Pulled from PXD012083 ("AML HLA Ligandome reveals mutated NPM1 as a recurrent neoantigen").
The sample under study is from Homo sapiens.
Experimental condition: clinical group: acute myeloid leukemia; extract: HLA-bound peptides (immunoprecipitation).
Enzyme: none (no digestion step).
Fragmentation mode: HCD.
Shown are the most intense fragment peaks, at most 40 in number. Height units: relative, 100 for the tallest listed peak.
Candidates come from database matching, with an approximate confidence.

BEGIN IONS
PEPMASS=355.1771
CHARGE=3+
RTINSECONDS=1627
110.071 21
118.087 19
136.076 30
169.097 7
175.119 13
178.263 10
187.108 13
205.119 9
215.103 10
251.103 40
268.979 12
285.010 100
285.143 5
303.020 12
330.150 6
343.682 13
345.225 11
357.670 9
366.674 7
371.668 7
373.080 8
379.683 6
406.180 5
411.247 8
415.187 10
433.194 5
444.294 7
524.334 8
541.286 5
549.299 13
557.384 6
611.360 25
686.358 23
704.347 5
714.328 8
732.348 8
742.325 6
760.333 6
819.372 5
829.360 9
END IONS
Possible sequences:
- VDYHRSTSV, 99%
Modifications: none | Formula: C45H70N14O16 | Cleavages seen: 6 of 8 | Species: Homo sapiens | Measured neutral mass: 1062.509 Da
Assignments: 110.071 imm H | 118.087 y1 | 136.076 imm Y | 187.108 a2 | 205.119 y2 | 215.103 b2 | 343.682 y6²⁺ | 379.683 b6²⁺ | 549.299 y5 | 686.358 y6